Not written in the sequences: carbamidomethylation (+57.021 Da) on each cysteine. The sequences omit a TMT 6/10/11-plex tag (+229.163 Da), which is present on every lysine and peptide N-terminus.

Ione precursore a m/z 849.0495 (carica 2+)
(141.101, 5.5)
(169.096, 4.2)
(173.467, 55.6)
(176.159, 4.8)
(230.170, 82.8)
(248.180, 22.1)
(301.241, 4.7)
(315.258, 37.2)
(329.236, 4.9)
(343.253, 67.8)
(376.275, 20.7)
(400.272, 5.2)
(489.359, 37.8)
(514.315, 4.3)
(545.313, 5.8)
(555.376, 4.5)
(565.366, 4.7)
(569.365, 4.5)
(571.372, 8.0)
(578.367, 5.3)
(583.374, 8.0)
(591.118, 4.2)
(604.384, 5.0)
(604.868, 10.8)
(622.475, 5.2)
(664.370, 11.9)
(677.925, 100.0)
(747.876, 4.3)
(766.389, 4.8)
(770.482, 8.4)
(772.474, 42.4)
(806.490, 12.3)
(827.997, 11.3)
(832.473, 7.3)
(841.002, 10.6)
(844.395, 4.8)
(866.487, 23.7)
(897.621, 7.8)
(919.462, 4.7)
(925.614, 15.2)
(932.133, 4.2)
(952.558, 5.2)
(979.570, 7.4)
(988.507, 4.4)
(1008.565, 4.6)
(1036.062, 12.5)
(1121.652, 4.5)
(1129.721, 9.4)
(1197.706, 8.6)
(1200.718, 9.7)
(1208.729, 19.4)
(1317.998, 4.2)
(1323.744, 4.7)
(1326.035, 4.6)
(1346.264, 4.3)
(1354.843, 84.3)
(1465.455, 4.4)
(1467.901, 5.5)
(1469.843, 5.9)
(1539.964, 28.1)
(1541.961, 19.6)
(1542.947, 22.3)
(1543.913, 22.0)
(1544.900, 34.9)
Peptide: IPQKPADLK
Posterior probability: 0.98
Mods: only the fixed ones; Calculated monoisotopic mass: 1696.0856 Da; Error: -0.7 ppm; Share of listed intensity explained: 57%; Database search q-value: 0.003; Observed mass: 1696.084 Da; Order taken from the database: P2-Q3, P5-A6
Assigned peaks: 141.101 -> PA-CO internal, 169.096 -> PA internal, 230.170 -> whole tag, 315.258 -> a1, 343.253 -> b1, 376.275 -> y1, 489.359 -> y2, 565.366 -> y6++, 583.374 -> PQK internal, 604.384 -> y3, 604.868 -> b7++, 677.925 -> y8++, 772.474 -> y5, 866.487 -> PQKPAD internal, 897.621 -> a4, 925.614 -> b4, 1129.721 -> y6, 1208.729 -> b7, 1354.843 -> y8

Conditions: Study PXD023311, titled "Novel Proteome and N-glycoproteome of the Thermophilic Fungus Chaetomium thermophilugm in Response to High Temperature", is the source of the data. The material is from Thermochaetoides thermophila. Proteolytic enzyme: trypsin. Acquired on Q Exactive Plus with HCD.